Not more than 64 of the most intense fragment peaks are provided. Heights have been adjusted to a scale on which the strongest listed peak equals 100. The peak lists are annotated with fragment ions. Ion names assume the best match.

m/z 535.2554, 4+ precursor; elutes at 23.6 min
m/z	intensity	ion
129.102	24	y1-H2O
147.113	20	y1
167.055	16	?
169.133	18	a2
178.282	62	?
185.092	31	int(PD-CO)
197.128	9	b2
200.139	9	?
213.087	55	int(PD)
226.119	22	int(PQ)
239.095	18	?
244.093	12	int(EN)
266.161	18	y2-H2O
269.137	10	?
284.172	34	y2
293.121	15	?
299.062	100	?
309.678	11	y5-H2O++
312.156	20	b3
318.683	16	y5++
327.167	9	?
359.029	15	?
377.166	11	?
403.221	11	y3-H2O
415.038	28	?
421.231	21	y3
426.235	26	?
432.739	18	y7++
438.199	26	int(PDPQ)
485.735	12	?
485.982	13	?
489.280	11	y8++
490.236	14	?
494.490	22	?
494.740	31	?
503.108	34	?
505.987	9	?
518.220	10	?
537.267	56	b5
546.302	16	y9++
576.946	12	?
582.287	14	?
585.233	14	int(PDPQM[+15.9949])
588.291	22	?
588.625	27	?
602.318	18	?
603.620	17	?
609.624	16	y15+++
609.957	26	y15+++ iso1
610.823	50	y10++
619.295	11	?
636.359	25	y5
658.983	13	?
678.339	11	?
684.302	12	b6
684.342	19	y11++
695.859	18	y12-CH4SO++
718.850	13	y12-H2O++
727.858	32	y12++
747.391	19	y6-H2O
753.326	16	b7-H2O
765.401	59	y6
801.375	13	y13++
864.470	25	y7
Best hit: VPDPQM[+15.9949]SM[+15.9949]ENLVESKHHK
Confidence: 99%
Modifications: oxidation on M6 and oxidation on M8
Molecular formula: C89H144N26O31S2
Precursor mass error: -0.3 ppm
Intensity explained: 57%
Protein's organism: Homo sapiens
Measured neutral mass: 2136.992 Da

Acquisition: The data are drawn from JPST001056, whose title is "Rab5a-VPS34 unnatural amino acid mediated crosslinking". The sample under study is from Homo sapiens. The study maps where GTP-bound Rab5a binds the human VPS34 lipid kinase complex II, using a Rab5a mutant carrying the crosslinking unnatural amino acid BrCO6K at position 84. Purified VPS34 alone or complex II was incubated with Rab5a-GTP-BrCO6K. The crosslinked gel band near 126 kDa from each reaction was analysed by LC-MS/MS to identify crosslinked residues. Recorded for this sample: material: SDS-PAGE gel band of crosslinked product (~126 kDa); treatment: crosslinking with Rab5a(Q79L)-GTP carrying BrCO6K at position 84; crosslinking partner: VPS34 complex II. The peptides result from digestion with trypsin. The mass spectrometer used for acquisition was Orbitrap Fusion Lumos.